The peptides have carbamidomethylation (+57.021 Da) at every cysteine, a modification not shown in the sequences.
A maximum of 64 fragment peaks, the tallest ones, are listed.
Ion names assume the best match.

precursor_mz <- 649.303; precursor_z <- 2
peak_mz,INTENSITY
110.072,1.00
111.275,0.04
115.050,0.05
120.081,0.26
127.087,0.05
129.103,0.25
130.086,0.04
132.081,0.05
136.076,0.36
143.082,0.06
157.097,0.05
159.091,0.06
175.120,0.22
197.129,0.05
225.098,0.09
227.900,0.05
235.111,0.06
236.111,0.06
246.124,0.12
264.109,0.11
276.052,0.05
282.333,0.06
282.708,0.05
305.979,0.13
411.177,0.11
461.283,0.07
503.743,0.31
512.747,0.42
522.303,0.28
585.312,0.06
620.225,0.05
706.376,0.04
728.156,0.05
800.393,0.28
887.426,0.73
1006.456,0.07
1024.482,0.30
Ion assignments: 110.07 [Imm-H] | 120.08 [Imm-F] | 136.08 [Imm-Y] | 159.09 [Imm-W] | 175.12 [y(1)] | 225.10 [int. HS] | 246.12 [a(2)] | 411.18 [b(3)] | 503.74 [y(8)-H2O++] | 512.75 [y(8)++] | 522.30 [y(4)] | 800.39 [y(6)] | 887.43 [y(7)] | 1024.48 [y(8)]
Assignment: SWHSYDSLFR
Posterior probability: 99%
Mods: none | Elemental formula: C60H80N16O17 | Monoisotopic mass: 1296.5887 Da | Order not fixed by the main ion series: S1-W2, Y5-D6, S7-F9

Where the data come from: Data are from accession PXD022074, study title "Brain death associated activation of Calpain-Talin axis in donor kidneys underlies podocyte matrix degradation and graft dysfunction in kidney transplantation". The sample material stems from Homo sapiens. The sample: run type: fraction series; material: kidney cortex biopsy, pooled; fraction: gel slice 13. Digest: trypsin. What were the spectra measured on? Q Exactive HF.